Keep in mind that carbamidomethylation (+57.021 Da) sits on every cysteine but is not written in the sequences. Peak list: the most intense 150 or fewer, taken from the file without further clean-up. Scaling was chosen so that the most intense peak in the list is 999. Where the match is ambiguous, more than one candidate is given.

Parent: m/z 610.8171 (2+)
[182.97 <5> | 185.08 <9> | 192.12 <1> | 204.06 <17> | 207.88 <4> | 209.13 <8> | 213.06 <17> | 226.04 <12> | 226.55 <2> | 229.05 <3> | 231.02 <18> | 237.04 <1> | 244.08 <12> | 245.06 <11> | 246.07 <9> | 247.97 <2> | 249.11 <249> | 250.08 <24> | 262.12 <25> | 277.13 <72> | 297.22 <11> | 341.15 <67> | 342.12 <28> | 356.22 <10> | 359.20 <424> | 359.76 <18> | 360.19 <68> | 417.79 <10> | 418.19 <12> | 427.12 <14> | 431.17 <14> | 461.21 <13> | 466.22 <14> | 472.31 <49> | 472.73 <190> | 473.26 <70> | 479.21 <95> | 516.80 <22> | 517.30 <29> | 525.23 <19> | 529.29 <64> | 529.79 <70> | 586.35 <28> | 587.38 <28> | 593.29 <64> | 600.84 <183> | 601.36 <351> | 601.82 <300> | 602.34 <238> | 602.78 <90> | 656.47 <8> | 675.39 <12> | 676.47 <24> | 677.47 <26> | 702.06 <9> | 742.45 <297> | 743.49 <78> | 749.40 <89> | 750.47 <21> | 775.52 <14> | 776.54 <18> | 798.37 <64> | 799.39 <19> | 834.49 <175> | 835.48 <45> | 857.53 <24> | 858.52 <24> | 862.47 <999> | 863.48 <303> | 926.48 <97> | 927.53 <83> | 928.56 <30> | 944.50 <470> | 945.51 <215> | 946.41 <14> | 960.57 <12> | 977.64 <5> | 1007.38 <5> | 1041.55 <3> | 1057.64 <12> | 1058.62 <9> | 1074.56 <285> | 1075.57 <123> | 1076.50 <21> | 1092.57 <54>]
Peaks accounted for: 262.12 y2, 359.20 y3, 472.31 y4, 586.35 y5, 742.45 y6, 857.53 y7, 944.50 y8, 472.73 y8++, 277.13 b2, 479.21 b4, 749.40 b6, 862.47 b7, 1074.56 b9, 341.15 y3-H2O, 926.48 y8-H2O, 249.11 a2, 834.49 a7, 601.36 precursor-H2O++, 743.49 y6 iso1, 750.47 b6 iso1, 863.48 b7 iso1, 945.51 y8 iso1, 1075.57 b9 iso1
First choice: YISDRNLPDK [0.99]
Modifications: none | Formula: C53H85N15O18 | Error: -0.0 ppm | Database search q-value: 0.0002 | Species: Acidithiobacillus caldus | Order taken from the database: Y1-I2

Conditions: This sample is of Acidithiobacillus caldus origin. Digestion protease: trypsin. Run on LTQ Orbitrap Elite. Expect fragment mass errors of up to 0.5 m/z.